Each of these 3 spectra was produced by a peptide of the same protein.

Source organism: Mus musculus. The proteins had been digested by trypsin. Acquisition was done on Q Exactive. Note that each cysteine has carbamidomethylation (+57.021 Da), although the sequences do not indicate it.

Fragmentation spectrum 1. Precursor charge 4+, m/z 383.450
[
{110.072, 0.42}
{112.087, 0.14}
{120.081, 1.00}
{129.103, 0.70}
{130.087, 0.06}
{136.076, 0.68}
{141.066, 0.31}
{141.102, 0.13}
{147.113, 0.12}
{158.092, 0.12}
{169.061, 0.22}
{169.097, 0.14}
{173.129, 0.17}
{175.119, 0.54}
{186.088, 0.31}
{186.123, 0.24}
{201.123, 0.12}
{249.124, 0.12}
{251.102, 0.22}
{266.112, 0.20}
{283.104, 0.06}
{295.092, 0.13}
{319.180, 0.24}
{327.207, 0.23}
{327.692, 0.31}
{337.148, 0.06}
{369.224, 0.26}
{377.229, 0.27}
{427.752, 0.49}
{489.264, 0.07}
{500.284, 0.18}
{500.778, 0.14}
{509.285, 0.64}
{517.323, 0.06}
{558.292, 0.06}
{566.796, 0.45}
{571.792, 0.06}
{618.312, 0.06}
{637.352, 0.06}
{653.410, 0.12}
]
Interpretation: ANNVDYTVHSVRR
P(correct): 99%
Assignments:
136.076	immonium Y
509.285	y8^2
175.119	y1
427.752	y7^2
566.796	y9^2
110.072	immonium H
186.088	b2
327.692	y5^2
377.229	y6^2
319.180	y5-NH3^2
169.061	b2-NH3
500.284	y8-H2O^2
173.129	int TV-CO
112.087	immonium R-NH3
158.092	a2
201.123	int TV
283.104	b3-NH3
517.323	y4
637.352	y5-NH3

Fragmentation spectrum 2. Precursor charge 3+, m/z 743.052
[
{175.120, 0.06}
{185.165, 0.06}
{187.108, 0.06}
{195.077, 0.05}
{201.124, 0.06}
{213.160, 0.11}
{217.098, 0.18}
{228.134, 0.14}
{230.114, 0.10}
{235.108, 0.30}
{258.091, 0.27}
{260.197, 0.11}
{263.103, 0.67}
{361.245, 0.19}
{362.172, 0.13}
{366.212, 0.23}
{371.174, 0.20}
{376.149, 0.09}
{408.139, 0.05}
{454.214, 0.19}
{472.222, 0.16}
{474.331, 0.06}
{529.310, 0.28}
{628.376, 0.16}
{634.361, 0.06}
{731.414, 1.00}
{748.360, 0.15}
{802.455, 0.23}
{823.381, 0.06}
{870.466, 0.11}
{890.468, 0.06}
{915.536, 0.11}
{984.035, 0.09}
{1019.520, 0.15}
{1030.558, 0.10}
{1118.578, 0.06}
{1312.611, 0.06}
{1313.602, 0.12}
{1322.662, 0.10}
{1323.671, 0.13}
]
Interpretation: FDVQSSLKYEDLAPCITLK
P(correct): 99%
Assignments:
731.414	y6
263.103	b2
235.108	a2
258.091	int PC
366.212	y6^2
802.455	y7
371.174	int PCI
361.245	y3
472.222	b4-H2O
228.134	int VQ
1323.671	y11 iso1
362.172	b3
260.197	y2
915.536	y8
1030.558	y9
1322.662	y11
474.331	y4
634.361	y5
1312.611	b11
201.124	int SL
408.139	int YED

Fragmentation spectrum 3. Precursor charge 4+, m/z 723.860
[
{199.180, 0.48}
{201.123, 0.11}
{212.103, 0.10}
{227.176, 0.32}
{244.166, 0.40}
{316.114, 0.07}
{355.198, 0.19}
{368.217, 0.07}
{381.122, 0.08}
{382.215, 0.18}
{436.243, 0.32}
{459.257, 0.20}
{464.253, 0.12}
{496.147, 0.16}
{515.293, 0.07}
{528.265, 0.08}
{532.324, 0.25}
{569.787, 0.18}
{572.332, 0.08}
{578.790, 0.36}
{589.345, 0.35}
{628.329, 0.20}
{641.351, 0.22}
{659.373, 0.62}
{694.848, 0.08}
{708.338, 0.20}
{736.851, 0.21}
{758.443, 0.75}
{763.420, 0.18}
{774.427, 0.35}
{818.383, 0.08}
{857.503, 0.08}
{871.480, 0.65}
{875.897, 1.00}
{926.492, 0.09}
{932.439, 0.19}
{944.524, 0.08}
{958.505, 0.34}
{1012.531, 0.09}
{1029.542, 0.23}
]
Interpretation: GLREGLHYTEVCGYDIASPNAGPLFR
P(correct): 99%
Assignments:
875.897	b15^2
871.480	y8
578.790	b10^2
774.427	y7
589.345	y5
958.505	y9
436.243	y8^2
532.324	y4
1029.542	y10
736.851	b13^2
628.329	b11^2
708.338	b12^2
932.439	b16^2
382.215	b7^2
569.787	b10-H2O^2
763.420	b7
496.147	int CGYD
212.103	int PN
926.492	b8
1012.531	y10-NH3
818.383	b14^2
381.122	int CGY
515.293	y4-NH3

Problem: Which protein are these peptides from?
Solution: Tripeptidyl-peptidase 2 (Tpp2, Q64514).

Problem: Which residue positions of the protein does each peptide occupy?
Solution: ANNVDYTVHSVRR (468-480), GLREGLHYTEVCGYDIASPNAGPLFR (603-628), FDVQSSLKYEDLAPCITLK (773-791).

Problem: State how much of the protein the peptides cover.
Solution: Residue count: 58 covered of 1262 total (5%).